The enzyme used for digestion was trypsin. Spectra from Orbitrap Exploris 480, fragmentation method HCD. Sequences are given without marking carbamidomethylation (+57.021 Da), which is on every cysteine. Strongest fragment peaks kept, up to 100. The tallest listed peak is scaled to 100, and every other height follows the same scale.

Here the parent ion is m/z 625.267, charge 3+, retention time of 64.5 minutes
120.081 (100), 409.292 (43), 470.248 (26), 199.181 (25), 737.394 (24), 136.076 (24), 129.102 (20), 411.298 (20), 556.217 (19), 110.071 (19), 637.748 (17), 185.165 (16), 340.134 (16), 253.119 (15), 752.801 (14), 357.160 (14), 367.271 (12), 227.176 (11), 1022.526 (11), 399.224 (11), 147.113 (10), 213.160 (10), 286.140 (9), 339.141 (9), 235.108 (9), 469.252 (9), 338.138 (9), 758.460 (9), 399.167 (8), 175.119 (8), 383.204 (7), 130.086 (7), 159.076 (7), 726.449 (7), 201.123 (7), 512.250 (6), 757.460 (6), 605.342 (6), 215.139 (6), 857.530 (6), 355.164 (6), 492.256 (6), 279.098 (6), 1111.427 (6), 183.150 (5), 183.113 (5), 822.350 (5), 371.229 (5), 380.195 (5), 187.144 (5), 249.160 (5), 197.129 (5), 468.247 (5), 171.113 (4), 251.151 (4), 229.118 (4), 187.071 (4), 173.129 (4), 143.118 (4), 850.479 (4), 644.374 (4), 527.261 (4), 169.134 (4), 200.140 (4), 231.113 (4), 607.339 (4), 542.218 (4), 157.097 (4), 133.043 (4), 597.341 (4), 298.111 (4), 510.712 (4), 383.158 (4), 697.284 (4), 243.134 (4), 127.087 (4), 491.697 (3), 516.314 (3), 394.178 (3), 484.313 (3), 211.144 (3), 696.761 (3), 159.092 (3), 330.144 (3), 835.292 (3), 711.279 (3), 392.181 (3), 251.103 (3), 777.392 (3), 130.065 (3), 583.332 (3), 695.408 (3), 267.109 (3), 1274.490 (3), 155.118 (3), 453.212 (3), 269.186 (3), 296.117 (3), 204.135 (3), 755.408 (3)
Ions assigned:
110.071,imm H
120.081,imm F
133.043,imm C(cam)
136.076,imm Y
201.123,a2
229.118,b2
235.108,y2-H2O
253.119,y2
491.697,b8²⁺
556.217,b9²⁺
637.748,b10²⁺
711.279,b11²⁺
752.801,b12-H2O²⁺
822.350,b7
1111.427,b9
1274.490,b10
First choice: IDDHFGHCEYFTVFS
Probability: 0.80
Alternatives: anything else (0.20)